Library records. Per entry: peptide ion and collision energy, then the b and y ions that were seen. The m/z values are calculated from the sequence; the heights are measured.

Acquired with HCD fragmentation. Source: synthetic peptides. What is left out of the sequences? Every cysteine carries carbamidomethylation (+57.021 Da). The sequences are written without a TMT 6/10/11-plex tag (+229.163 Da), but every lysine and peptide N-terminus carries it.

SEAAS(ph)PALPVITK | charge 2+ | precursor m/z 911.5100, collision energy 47
317.202 38 b1
376.276 45 y1
446.245 100 b2
450.310 2 y6²⁺
477.323 46 y2
517.282 71 b3
588.319 32 b4
590.407 26 y3
689.476 4 y4
753.413 2 y12²⁺
786.529 33 y5
899.613 3 y6
1067.703 1 y8

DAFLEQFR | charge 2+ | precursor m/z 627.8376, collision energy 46
175.119 53 y1
322.187 11 y2
345.197 53 b1
416.234 64 b2
450.246 18 y3
563.303 100 b3
579.289 6 y4
676.387 34 b4
692.373 5 y5
805.429 17 b5
839.441 4 y6
910.478 26 y7
933.488 2 b6

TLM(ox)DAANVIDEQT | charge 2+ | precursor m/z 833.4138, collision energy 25
120.066 2 y1
248.124 47 y2
377.167 9 y3
444.302 7 b2
492.194 11 y4
591.337 5 b3
605.278 11 y5
704.346 4 y6
706.364 18 b4
777.401 28 b5
848.439 47 b6
962.481 74 b7
1061.550 100 b8
1174.634 79 b9
1289.661 33 b10
1418.703 33 b11

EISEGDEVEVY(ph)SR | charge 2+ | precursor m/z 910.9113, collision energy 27
175.119 35 y1
262.151 19 y2
359.213 71 b1
472.297 65 b2
505.181 32 y3
559.329 16 b3
604.249 52 y4
688.371 47 b4
733.292 18 y5
832.360 30 y6
860.420 100 b6
961.403 58 y7
989.462 35 b7
1088.531 30 b8
1133.451 34 y9
1217.573 39 b9
1316.642 21 b10
1349.526 24 y11
1462.610 15 y12

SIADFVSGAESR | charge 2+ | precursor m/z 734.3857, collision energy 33
175.119 22 y1
262.151 78 y2
317.202 37 b1
391.194 2 y3
430.286 25 b2
462.231 2 y4
501.323 16 b3
519.252 6 y5
606.284 15 y6
616.350 100 b4
705.353 11 y7
763.419 38 b5
852.421 76 y8
862.487 25 b6
949.519 10 b7
967.448 14 y9
1006.541 8 b8
1038.485 28 y10
1077.578 12 b9
1151.569 15 y11
1206.620 26 b10
1293.652 5 b11

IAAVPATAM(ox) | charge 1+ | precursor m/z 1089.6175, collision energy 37
166.053 4 y1
237.090 2 y2
338.138 2 y3
343.254 19 b1
414.291 51 b2
485.328 100 b3
506.228 4 y5
584.397 29 b4
752.487 1 b6

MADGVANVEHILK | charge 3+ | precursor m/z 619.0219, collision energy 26
361.211 3 b1
370.255 52 y4²⁺
376.276 30 y1
432.248 2 b2
434.776 11 y5²⁺
484.311 5 y6²⁺
489.360 100 y2
541.332 5 y7²⁺
547.275 13 b3
576.851 3 y8²⁺
602.444 48 y3
604.296 6 b4
627.311 73 b10²⁺
654.896 9 y10²⁺
683.853 41 b11²⁺
703.365 15 b5
739.503 23 y4
740.395 8 b12²⁺
747.927 2 y12²⁺
774.402 10 b6
868.545 10 y5
888.445 16 b7
967.614 1 y6
987.513 7 b8
1116.556 22 b9

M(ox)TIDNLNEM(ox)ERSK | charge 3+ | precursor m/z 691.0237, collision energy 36
310.208 38 y3²⁺
374.729 15 y4²⁺
376.276 38 y1
377.206 12 b1
448.247 12 y5²⁺
463.308 48 y2
478.253 8 b2
591.337 15 b3
626.332 6 y8²⁺
683.353 65 y9²⁺
706.364 38 b4
740.867 19 y10²⁺
797.409 100 y11²⁺
820.407 65 b5
847.933 27 y12²⁺
895.487 71 y5
933.491 15 b6
1047.534 8 b7
1176.577 8 b8

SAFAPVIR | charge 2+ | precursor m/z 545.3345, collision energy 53
175.119 96 y1
288.203 10 y2
317.202 37 b1
388.239 85 b2
484.324 11 y4
535.308 100 b3
555.361 4 y5
606.345 59 b4
702.430 1 y6
703.398 3 b5
773.467 2 y7

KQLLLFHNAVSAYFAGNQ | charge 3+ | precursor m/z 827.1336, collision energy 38
147.076 49 y1
261.119 25 y2
318.141 4 y3
389.178 6 y4
414.789 7 b3²⁺
471.331 20 b4²⁺
527.873 31 b5²⁺
536.246 4 y5
587.428 13 b1
601.407 57 b6²⁺
669.937 46 b7²⁺
715.487 3 b2
726.958 100 b8²⁺
762.477 87 b9²⁺
812.011 44 b10²⁺
828.571 8 b3
855.527 21 b11²⁺
891.046 21 b12²⁺
941.655 16 b4
972.577 10 b13²⁺
1054.739 19 b5
1201.807 20 b6